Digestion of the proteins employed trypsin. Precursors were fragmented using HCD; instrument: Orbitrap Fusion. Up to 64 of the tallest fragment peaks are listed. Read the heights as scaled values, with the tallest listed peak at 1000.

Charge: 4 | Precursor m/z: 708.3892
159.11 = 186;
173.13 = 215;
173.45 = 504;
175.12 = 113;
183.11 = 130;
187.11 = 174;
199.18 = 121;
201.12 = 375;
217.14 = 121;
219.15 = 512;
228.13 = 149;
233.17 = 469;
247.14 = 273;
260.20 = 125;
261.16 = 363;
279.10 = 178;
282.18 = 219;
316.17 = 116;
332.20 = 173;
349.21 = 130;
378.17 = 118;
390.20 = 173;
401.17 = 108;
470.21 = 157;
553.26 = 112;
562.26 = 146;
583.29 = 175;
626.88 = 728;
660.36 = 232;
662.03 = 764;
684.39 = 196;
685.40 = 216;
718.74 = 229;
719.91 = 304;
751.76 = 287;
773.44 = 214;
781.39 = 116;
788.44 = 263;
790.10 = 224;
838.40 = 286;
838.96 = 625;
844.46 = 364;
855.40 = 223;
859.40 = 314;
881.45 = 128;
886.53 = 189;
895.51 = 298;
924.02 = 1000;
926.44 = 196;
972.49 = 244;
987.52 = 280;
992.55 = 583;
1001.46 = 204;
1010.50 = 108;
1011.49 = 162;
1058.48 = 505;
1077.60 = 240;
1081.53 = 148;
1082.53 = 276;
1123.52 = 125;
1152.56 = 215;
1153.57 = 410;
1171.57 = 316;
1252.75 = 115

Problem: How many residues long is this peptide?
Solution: 28 residues.

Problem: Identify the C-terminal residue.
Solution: R (arginine).

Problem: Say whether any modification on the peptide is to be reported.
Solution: No, none.

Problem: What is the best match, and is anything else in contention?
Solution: ISVYDVGIHGITHADGLAVARPSGLVGR, probability 0.99

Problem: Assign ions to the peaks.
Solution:
175.12: y1+
685.40: y7+
1252.75: y13+
626.88: y13++
684.39: y14++
719.91: y15++
788.44: y16++
838.96: y17++
895.51: y18++
924.02: y19++
992.55: y20++
662.03: y20+++
1077.60: y22++
718.74: y22+++
751.76: y23+++
790.10: y24+++
844.46: y25+++
201.12: b2+
183.11: b2-H2O+
282.18: b3-H2O+
173.13: a2+
159.11: internal SV-CO
187.11: internal SV
279.10: internal YD
378.17: internal VYD
Probably mixed in: INNTIFEIC(cam)YK, 2+, precursor 707.86. Ions: b2+ 228.13, y3+ 470.21, y4+ 583.29, y6+ 859.40, y7+ 972.49